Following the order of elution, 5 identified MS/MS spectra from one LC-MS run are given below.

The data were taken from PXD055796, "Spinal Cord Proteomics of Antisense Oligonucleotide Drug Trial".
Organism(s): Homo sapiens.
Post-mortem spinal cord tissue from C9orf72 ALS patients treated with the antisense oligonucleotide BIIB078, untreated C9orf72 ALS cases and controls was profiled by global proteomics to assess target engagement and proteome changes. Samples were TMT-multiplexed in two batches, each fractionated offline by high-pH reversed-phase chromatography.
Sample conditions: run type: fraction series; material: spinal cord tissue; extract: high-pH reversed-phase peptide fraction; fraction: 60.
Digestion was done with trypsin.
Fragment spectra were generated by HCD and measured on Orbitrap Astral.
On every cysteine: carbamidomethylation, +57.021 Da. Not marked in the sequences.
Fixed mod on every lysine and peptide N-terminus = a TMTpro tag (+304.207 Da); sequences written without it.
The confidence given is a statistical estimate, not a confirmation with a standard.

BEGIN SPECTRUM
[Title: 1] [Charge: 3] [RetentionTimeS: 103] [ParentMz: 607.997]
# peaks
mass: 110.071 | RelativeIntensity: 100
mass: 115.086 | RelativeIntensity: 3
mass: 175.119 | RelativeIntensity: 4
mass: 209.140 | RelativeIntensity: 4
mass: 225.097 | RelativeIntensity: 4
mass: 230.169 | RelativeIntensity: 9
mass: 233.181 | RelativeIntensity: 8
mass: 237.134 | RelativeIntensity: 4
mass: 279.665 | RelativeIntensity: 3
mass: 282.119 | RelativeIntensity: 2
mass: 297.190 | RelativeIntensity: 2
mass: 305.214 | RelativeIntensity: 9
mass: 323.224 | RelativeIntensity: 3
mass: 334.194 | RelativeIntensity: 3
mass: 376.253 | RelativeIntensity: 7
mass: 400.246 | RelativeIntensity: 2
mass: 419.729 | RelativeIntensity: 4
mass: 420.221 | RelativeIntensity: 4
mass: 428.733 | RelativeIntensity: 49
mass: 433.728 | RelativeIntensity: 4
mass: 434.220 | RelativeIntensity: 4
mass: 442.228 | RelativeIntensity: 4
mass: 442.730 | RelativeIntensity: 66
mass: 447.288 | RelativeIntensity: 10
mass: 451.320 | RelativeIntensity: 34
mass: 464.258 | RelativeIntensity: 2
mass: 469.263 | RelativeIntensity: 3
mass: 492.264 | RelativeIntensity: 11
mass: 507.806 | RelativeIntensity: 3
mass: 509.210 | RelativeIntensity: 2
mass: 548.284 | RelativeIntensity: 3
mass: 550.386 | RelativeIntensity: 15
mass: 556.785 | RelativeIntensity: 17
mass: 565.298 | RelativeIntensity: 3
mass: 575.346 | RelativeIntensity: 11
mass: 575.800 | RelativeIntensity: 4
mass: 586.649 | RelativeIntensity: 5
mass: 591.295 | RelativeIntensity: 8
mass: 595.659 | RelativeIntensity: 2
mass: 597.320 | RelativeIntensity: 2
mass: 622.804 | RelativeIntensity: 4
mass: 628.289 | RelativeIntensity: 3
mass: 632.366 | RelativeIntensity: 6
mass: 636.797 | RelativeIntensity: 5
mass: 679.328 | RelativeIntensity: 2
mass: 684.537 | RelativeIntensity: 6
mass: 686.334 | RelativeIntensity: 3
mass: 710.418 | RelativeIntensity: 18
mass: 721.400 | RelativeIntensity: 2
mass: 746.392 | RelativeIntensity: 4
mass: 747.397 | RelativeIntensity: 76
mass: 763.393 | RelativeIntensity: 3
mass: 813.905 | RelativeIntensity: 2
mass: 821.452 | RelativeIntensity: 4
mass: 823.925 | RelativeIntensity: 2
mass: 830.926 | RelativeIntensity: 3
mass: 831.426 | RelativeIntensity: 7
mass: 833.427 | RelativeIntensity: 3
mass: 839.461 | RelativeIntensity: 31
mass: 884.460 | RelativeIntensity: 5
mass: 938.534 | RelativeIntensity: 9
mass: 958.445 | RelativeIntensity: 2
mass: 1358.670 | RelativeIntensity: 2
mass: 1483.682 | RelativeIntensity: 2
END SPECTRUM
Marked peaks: {"y(1) +K": 451.320, "y(2) +V": 550.386, "y(3) +C": 710.418, "y(4) +E": 839.461, "y(5) +V": 938.534, "b(1) +A": 376.253, "b(2) +A": 447.288, "b(3) +Q": 575.346, "b(4) +G": 632.366, "b(5) +D": 747.397, "b(6) +H": 884.460, "b(6)++": 442.730, "b(7)++ +V": 492.264, "b(8)++ +E": 556.785, "b(9)++ +C": 636.797, "b(10)++ +V": 686.334, "y(4)-H2O": 821.452, "y(9)-NH3": 1358.670, "b(6)-H2O++": 433.728, "b(6)-NH3++": 434.220, "b(9)-NH3++": 628.289, "int HV-CO": 209.140, "int HV": 237.134, "immonium H": 110.071, "whole tag": 305.214}
Leading candidate: AAQGDHVECVK
Conf.: confident
Mods: only the fixed ones | Monoisotopic mass: 1820.9700 Da | Intensity explained: 71% | Specificity: one end was not made by the enzyme | Order not fixed by the main ion series: none

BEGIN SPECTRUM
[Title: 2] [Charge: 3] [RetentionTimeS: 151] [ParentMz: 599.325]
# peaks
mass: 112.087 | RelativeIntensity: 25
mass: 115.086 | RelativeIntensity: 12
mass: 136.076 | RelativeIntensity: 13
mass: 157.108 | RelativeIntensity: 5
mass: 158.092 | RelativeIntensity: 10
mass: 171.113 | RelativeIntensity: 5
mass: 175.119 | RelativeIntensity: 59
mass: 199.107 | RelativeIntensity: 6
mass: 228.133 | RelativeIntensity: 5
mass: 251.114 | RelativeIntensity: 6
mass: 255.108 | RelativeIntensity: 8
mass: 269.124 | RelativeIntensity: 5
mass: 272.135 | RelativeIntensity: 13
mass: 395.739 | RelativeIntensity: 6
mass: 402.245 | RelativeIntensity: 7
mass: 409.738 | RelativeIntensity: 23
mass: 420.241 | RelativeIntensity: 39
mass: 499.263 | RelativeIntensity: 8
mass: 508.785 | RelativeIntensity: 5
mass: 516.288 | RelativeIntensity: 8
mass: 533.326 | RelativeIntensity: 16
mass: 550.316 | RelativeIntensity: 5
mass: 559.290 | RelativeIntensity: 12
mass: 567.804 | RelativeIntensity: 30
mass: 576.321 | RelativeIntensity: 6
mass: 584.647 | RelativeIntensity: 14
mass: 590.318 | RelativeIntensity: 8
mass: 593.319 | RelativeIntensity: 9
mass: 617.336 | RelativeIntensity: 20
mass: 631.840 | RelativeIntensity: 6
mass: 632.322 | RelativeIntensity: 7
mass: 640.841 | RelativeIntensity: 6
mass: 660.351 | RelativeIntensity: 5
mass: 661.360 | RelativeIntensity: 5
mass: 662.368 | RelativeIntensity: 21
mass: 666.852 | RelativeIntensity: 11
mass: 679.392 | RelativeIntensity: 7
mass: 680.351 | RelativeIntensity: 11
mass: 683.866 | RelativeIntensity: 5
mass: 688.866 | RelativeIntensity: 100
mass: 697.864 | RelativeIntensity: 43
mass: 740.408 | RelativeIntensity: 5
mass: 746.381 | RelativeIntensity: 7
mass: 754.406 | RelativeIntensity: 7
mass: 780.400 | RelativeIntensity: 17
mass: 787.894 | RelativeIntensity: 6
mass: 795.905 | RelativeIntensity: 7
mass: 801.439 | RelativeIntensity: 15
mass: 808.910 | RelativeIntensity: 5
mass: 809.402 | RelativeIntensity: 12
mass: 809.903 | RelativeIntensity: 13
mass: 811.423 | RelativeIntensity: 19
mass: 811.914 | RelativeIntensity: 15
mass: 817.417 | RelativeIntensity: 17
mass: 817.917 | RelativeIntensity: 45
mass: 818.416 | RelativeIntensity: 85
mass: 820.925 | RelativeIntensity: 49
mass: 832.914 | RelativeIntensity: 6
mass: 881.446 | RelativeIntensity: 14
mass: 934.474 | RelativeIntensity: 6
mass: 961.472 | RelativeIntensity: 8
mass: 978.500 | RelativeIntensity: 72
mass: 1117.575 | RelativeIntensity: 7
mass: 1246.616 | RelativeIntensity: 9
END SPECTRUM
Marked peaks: {"y(1) +R": 175.119, "y(3) +LN": 402.245, "y(4) +N": 516.288, "y(5) +T": 617.336, "y(6) +Y": 780.400, "y(7) +T": 881.446, "y(8) +P": 978.500, "y(9)++ +R": 567.804, "y(10)++ +E": 632.322, "y(11)++ +I": 688.866, "b(1) +D": 420.241, "b(2) +I": 533.326, "b(3) +E": 662.368, "b(4)++ +R": 409.738, "b(6)++ +PT": 508.785, "b(7)++ +Y": 590.318, "b(8)++ +T": 640.841, "b(9)++ +N": 697.864, "b(10)++ +L": 754.406, "b(11)++ +N": 811.423, "y(1)-H2O": 157.108, "y(1)-NH3": 158.092, "y(2)-NH3": 272.135, "y(4)-NH3": 499.263, "y(8)-NH3": 961.472, "y(9)-NH3": 1117.575, "y(9)-NH3++": 559.290, "y(10)-NH3": 1246.616, "y(11)-NH3++": 680.351, "b(4)-NH3": 801.439, "b(8)-H2O++": 631.840, "precursor-H2O+++": 593.319, "int PT-CO": 171.113, "int PT": 199.107, "int NL": 228.133, "immonium R-NH3": 112.087, "immonium Y": 136.076}
Leading candidate: DIERPTYTNLNR
Conf.: confident
Mods: only the fixed ones | Monoisotopic mass: 1794.9549 Da | Intensity explained: 65% | Specificity: one end was not made by the enzyme | Order not fixed by the main ion series: none

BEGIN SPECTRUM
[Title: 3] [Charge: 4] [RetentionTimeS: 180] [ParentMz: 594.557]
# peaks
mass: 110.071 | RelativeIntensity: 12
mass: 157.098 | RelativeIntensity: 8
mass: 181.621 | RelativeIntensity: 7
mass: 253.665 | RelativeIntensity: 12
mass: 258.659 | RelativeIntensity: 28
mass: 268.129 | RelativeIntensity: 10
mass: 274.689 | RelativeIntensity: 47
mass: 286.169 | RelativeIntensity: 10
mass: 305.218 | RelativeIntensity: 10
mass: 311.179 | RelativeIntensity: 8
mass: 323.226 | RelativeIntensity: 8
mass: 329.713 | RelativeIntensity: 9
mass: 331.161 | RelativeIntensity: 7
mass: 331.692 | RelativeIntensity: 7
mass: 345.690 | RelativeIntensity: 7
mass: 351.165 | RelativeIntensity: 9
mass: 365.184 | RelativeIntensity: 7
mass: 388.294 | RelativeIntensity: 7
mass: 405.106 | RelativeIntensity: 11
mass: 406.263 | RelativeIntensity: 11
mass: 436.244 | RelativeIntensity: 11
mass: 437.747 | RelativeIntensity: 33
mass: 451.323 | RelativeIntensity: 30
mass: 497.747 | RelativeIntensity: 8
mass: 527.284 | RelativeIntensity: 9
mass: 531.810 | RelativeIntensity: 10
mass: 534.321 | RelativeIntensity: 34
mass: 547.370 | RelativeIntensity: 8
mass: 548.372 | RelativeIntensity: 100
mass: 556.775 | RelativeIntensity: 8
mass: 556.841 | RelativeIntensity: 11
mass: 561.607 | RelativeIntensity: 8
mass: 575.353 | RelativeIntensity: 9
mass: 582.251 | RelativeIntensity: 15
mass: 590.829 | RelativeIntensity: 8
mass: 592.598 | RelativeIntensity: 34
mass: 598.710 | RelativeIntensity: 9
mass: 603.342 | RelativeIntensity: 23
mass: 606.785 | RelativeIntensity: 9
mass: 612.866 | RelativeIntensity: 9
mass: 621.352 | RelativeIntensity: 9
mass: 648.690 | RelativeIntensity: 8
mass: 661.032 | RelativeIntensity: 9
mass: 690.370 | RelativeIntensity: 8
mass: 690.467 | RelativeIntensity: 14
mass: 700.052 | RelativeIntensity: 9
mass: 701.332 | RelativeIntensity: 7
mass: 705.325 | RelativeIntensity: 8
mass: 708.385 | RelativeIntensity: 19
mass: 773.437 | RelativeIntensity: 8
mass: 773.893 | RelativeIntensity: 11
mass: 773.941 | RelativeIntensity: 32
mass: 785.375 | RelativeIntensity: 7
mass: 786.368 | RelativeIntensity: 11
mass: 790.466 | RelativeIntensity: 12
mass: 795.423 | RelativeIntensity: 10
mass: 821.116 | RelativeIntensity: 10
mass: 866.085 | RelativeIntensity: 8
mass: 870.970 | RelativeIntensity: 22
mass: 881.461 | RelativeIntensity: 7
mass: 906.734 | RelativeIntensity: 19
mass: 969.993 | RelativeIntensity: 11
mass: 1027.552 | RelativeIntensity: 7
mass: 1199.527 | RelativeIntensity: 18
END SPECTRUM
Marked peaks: {"y(1) +K": 451.323, "y(2) +P": 548.372, "y(2)++": 274.689, "y(7)++": 531.810, "b(1) +T": 406.263, "b(2) +Q": 534.321, "b(3) +S": 621.352, "b(4) +S": 708.385, "b(5) +S": 795.423, "b(8) +CED": 1199.527, "b(3)-H2O": 603.342, "b(4)-H2O": 690.370, "int TTQ": 331.161, "int CED": 405.106}
Leading candidate: TQSSSCEDLPSTTQPK picked at isotope +1
Conf.: confident
Mods: only the fixed ones | Monoisotopic mass: 2373.1979 Da | Intensity explained: 37% | Order not fixed by the main ion series: C6-D8, P10-Q14

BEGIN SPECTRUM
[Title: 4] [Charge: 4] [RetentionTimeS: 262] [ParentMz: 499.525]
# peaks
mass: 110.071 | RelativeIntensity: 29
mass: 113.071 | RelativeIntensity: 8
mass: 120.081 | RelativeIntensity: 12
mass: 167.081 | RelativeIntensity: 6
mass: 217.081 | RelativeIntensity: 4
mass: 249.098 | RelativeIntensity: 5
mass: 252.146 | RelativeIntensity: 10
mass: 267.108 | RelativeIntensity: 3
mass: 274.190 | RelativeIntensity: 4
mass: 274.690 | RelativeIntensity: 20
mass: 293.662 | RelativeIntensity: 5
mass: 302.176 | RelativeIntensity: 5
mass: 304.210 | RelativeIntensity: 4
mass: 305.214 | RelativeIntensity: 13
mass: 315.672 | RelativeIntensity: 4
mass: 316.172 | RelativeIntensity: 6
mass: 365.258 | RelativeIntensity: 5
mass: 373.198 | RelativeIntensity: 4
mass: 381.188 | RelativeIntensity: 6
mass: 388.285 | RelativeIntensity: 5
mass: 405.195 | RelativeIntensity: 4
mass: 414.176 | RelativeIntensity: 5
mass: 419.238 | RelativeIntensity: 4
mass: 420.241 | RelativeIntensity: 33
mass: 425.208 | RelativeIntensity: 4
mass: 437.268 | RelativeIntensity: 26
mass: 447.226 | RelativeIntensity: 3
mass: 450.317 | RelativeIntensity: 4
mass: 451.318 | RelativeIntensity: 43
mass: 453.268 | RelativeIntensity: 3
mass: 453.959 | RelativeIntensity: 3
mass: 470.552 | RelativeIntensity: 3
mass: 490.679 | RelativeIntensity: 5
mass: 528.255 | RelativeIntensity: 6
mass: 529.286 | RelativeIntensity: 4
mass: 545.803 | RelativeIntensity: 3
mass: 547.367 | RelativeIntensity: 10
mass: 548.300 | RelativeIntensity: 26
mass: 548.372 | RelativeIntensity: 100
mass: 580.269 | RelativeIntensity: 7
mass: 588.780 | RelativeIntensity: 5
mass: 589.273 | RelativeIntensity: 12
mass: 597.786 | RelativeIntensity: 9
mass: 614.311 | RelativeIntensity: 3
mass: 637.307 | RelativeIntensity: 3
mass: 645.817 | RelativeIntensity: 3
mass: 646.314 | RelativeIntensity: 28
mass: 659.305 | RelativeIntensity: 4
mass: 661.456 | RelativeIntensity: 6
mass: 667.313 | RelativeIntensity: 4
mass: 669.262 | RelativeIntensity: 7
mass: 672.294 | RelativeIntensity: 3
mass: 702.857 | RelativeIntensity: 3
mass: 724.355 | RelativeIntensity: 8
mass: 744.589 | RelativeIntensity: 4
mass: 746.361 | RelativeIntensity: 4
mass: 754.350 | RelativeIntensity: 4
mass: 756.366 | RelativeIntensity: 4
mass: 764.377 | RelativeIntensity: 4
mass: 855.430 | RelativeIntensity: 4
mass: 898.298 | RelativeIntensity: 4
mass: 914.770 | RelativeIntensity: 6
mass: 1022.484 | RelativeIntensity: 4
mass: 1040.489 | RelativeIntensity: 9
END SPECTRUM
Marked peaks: {"y(1) +K": 451.318, "y(2) +P": 548.372, "y(2)++": 274.690, "y(3) +I": 661.456, "b(1) +D": 420.241, "b(2) +Q": 548.300, "b(4) +TD": 764.377, "b(6) +FE": 1040.489, "b(7)++ +H": 589.273, "b(4)-H2O": 746.361, "b(6)-H2O": 1022.484, "b(7)-H2O++": 580.269, "int TD": 217.081, "int EH-H2O": 249.098, "int EH": 267.108, "int FEH": 414.176, "immonium H": 110.071, "immonium F": 120.081, "whole tag": 305.214}
Leading candidate: DQTDFEHRIPK picked at isotope +1
Conf.: fairly confident
Mods: only the fixed ones | Monoisotopic mass: 1993.0878 Da | Intensity explained: 56% | Order not fixed by the main ion series: T3-D4, F5-E6

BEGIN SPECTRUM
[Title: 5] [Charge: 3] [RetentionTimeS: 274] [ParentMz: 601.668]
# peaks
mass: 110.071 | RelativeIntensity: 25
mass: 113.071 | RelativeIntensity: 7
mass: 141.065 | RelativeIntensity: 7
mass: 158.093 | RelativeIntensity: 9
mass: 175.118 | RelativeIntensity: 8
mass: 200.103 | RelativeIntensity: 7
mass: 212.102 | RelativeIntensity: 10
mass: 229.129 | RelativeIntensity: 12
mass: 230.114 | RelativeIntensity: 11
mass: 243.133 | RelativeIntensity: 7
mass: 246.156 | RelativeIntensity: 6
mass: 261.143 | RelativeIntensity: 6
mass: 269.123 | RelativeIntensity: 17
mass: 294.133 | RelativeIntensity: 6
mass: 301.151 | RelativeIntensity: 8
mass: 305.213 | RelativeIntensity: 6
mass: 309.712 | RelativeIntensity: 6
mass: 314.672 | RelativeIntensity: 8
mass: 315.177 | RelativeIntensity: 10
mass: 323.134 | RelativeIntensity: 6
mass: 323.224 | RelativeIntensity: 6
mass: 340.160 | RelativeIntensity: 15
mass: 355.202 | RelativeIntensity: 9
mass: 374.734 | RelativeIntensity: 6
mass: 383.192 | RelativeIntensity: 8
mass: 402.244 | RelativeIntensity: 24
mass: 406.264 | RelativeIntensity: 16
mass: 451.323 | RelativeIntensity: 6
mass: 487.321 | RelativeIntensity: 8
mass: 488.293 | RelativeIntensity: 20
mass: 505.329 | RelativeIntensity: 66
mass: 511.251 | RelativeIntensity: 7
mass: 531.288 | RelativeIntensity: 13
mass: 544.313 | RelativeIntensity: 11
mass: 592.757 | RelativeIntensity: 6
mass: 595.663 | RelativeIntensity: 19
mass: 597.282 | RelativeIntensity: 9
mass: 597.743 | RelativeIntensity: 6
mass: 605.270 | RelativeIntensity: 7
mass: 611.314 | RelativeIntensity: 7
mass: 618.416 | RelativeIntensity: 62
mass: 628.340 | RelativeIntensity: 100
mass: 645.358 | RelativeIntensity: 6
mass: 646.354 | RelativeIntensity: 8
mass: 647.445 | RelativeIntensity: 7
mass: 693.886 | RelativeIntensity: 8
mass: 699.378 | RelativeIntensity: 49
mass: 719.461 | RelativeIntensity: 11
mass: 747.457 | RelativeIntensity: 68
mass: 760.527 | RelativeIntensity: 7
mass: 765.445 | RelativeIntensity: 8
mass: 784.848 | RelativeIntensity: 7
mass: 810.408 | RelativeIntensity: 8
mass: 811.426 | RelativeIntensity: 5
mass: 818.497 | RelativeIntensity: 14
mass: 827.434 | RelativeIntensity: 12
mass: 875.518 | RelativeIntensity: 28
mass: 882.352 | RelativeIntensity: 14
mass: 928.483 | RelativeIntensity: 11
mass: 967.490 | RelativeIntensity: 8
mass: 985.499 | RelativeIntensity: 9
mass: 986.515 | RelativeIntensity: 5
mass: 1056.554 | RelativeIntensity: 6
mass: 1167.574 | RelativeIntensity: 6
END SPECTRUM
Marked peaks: {"y(1) +R": 175.118, "y(2) +A": 246.156, "y(4) +GV": 402.244, "y(5) +E": 531.288, "y(6) +P": 628.340, "y(6)++": 314.672, "y(7) +A": 699.378, "y(8) +Q": 827.434, "y(9) +T": 928.483, "y(10) +G": 985.499, "y(11) +A": 1056.554, "b(1) +T": 406.264, "b(2) +V": 505.329, "b(3) +L": 618.416, "b(4) +E": 747.457, "b(5) +A": 818.497, "b(6) +G": 875.518, "y(1)-NH3": 158.093, "y(2)-NH3": 229.129, "y(6)-NH3": 611.314, "y(8)-NH3": 810.408, "y(10)-H2O": 967.490, "y(12)-H2O": 1167.574, "b(2)-H2O": 487.321, "a(4)": 719.461, "precursor-H2O+++": 595.663, "int QA": 200.103, "int TQ-H2O": 212.102, "int TQ": 230.114, "int LE": 243.133, "int TQA": 301.151, "int PEGV": 383.192, "whole tag": 305.213}
Leading candidate: TVLEAGTQAPEGVAR
Conf.: confident
Mods: only the fixed ones | Monoisotopic mass: 1801.9859 Da | Intensity explained: 70% | Specificity: one end was not made by the enzyme | Order not fixed by the main ion series: G12-V13